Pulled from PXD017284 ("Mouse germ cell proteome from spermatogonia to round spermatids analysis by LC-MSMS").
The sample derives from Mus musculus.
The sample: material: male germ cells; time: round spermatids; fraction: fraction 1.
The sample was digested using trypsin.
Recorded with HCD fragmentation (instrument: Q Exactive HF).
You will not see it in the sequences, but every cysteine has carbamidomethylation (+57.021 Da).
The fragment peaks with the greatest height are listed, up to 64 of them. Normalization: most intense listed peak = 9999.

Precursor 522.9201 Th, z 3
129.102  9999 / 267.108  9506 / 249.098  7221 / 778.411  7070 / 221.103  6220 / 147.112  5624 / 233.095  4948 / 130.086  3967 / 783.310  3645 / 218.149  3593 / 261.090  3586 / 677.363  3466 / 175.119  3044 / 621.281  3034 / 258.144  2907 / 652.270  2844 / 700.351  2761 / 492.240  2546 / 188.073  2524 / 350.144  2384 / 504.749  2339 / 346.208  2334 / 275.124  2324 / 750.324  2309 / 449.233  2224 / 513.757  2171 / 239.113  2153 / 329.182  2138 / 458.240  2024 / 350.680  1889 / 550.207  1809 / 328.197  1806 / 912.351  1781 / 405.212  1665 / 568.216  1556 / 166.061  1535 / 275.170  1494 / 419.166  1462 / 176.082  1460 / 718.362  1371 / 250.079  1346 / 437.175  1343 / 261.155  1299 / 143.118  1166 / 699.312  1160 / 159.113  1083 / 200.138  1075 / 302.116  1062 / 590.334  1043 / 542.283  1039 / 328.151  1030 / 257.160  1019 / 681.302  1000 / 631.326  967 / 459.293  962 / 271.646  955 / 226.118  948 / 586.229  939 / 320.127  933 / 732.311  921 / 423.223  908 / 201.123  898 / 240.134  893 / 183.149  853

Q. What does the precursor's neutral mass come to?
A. Result 1565.738 Da; calc: (m/z − 1.00728) × 3.

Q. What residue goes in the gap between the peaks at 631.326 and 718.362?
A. That is a gap of 87.036, so it matches serine (S) (residue mass 87.032).

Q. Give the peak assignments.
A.
129.102 → y1-H2O
130.086 → y1-NH3
147.112 → y1
257.160 → y2-H2O
258.144 → y2-NH3
271.646 → b5-H2O 2+
275.124 → b2
275.170 → y2
328.151 → b3-H2O
350.680 → b7-H2O 2+
542.283 → b5-H2O
621.281 → y6
631.326 → b6
700.351 → b7-H2O
718.362 → b7
732.311 → y7-H2O
750.324 → y7

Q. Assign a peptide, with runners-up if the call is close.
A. HHALTASVEGSSDQK (prob. 99%)

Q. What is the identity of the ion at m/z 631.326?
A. m/z 631.326 corresponds to b6, i.e. the first 6 residues (HHALTA), charge 1+.